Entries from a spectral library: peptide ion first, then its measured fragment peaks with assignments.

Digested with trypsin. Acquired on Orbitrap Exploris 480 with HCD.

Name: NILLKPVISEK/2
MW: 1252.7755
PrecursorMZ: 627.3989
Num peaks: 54
102.055 11 imm. E
110.072 10
120.081 12
129.103 46 y1-H2O
130.087 8 y1-NH3
136.077 13
143.119 8
147.114 19 y1
148.466 5
169.135 7
171.114 8
175.120 14
183.114 8
199.182 9
200.141 100 a2
228.135 60 b2
242.188 9 int LK
265.119 10
293.114 10
341.219 50 b3
345.216 20
363.192 12 y3
371.727 11
386.217 5
400.549 5
407.247 7
438.303 7
476.281 11 y4
489.278 6
513.835 39 y9²⁺
551.393 6
570.378 6 y10²⁺
570.882 7 y10²⁺ iso1
575.364 16
600.531 10
600.784 11
605.281 8
605.535 11
612.048 7
616.292 12
618.889 8 precursor-NH3²⁺
622.796 6
664.465 6
672.396 90 y6
741.448 11
742.440 20
800.494 39 y7
910.538 34
913.577 55 y8
960.573 6
1026.659 67 y9
1041.524 34
1140.599 13
1141.584 9
Conf.: very high